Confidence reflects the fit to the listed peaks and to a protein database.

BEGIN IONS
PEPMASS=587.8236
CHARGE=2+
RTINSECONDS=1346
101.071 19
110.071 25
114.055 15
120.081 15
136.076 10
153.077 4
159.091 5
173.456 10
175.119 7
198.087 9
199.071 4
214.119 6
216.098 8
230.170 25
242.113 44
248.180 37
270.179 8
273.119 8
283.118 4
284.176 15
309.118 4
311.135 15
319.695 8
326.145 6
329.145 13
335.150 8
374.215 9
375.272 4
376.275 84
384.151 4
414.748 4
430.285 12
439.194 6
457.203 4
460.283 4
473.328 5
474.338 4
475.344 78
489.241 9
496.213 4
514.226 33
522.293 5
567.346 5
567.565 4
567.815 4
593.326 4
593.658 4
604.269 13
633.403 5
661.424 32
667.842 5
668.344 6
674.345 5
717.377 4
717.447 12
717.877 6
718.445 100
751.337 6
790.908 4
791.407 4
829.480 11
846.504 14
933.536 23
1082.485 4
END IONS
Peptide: [Acetyl]-AQSQGWVK[TMT6plex]
Certainty: secure
PTMs: acetylation on the N-terminus and a TMT 6/10/11-plex tag on K8
Monoisotopic mass: 1173.6345 Da
Precursor mass error: -1.6 ppm
Bond coverage: 7 of 7
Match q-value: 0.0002
Organism: Homo sapiens
Order not shown by the fragments: none
Assignments: 718.45 = y4 | 376.28 = y1 | 475.34 = y2 | 242.11 = b2 | 514.23 = b5 | 661.42 = y3 | 230.17 = whole tag | 933.54 = y6 | 101.07 = Q immonium | 114.06 = b1 | 311.14 = b3-H2O | 846.50 = y5 | 329.15 = b3 | 829.48 = y5-NH3 | 198.09 = int QS-H2O | 216.10 = int QS | 273.12 = int SQG | 439.19 = b4-H2O | 214.12 = a2 | 522.29 = y7-H2O²⁺ | 159.09 = W immonium | 496.21 = b5-H2O | 457.20 = b4

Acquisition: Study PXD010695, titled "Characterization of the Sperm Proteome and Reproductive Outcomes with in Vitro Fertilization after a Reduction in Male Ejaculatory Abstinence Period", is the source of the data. organism=Homo sapiens. Conditions of this sample: material: sperm from semen; clinical group: normal. Enzymatic digestion was performed using trypsin. Run on Orbitrap Fusion, fragmented with HCD.